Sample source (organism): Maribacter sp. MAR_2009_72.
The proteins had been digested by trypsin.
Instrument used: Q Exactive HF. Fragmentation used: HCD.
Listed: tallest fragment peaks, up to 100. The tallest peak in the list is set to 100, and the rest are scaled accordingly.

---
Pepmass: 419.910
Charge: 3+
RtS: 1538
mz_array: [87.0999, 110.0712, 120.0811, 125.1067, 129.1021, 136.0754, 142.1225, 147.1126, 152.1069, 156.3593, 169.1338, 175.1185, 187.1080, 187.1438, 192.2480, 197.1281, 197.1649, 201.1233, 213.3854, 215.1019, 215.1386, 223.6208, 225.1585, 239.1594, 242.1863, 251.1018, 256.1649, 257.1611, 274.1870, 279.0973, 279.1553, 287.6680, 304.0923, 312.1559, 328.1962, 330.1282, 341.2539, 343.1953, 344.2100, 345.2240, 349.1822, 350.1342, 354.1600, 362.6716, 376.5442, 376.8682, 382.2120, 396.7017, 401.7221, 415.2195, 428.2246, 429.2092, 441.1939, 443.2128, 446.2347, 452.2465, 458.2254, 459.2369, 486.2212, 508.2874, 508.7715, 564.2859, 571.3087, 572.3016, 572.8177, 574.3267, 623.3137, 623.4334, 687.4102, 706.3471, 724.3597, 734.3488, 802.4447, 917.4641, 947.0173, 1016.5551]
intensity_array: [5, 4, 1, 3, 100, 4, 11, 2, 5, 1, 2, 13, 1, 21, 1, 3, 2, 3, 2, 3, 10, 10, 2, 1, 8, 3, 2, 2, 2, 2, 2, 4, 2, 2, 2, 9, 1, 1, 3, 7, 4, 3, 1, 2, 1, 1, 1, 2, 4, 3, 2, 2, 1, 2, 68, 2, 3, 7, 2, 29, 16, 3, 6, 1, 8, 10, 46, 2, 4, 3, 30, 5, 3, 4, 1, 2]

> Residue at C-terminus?
R, that is, arginine.

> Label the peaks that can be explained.
175.1185 = y1, 349.1822 = y3, 446.2347 = y4, 223.6208 = y4++, 574.3267 = y5, 287.6680 = y5++, 687.4102 = y6, 344.2100 = y6++, 802.4447 = y7, 401.7221 = y7++, 917.4641 = y8, 459.2369 = y8++, 508.7715 = y9++, 572.8177 = y10++, 382.2120 = y10+++, 242.1863 = b2, 341.2539 = b3, 571.3087 = b5, 428.2246 = y4-H2O, 429.2092 = y4-NH3, 279.1553 = y5-NH3++, 225.1585 = b2-NH3, 330.1282 = internal VDD, 343.1953 = internal KVD, 443.2128 = internal VDDI, 458.2254 = internal KVDD

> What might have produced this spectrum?
LKVDDIKPSSR 0.99